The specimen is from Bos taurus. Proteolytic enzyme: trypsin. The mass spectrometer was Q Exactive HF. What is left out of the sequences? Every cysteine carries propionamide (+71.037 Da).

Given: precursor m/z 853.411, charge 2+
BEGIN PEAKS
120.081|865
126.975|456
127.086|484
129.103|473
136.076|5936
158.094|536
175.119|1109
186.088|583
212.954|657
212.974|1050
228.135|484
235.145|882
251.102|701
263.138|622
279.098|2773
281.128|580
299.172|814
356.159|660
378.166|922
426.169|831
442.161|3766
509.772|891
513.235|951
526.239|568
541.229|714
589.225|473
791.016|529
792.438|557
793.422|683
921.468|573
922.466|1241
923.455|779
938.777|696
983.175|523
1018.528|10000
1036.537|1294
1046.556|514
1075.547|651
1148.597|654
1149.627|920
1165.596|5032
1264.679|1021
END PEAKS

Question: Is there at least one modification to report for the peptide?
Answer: No reportable modification.

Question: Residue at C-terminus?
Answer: R (arginine).

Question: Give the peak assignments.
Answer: 175.119 = y1 +R; 792.438 = y7; 921.468 = y8 +E; 1018.528 = y9 +P; 509.772 = y9^2+; 1165.596 = y10 +F; 1264.679 = y11 +V; 279.098 = b2 +YD; 442.161 = b3 +Y; 541.229 = b4 +V; 158.094 = y1-NH3; 251.102 = a2; 513.235 = a4; 235.145 = internal YV-CO; 263.138 = internal YV; 378.166 = internal DYV; 120.081 = imm(F); 136.076 = imm(Y)

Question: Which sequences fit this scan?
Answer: YDYVFPENGLVAYR [99%]

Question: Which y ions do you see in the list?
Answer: y1, y7, y8, y9, y10 and y11.

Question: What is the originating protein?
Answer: Phosphomannomutase 2 (PMM2, Q3SZJ9), residues 64 to 77.

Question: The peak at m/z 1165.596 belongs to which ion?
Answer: The m/z 1165.596 peak is y10, meaning the last 10 residues (FPENGLVAYR), charge 1+.

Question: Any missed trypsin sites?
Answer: Zero.